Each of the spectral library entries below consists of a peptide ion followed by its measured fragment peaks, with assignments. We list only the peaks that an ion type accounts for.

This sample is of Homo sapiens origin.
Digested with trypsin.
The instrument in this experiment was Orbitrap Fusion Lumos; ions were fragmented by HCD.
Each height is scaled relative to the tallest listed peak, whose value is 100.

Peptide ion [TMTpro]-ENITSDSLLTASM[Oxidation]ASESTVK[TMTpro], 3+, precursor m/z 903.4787
(235.074,8%) "internal-SM[Oxidation]"
(305.214,7%) "whole tag"
(306.111,14%) "internal-ASM[Oxidation]"
(434.257,9%) "b1"
(451.320,100%) "y1"
(548.300,12%) "b2"
(550.388,45%) "y2"
(651.436,29%) "y3"
(661.384,35%) "b3"
(738.468,50%) "y4"
(762.432,29%) "b4"
(849.464,6%) "b5"
(867.510,19%) "y5"
(936.531,7%) "y6-H2O"
(954.542,39%) "y6"
(964.492,21%) "b6"
(1025.579,26%) "y7"
(1033.512,35%) "b7-H2O"
(1051.522,38%) "b7"
(1108.614,6%) "y8-CH4SO"
(1136.612,7%) "a8"
(1146.595,18%) "b8-H2O"
(1164.606,45%) "b8"
(1195.649,10%) "y9-CH4SO"
(1259.649,11%) "y9"
(1277.690,35%) "b9"
(1360.730,8%) "b10-H2O"
(1378.738,13%) "b10"
(1432.757,13%) "b11-NH3"
(1449.778,7%) "b11"
Posterior probability: 99%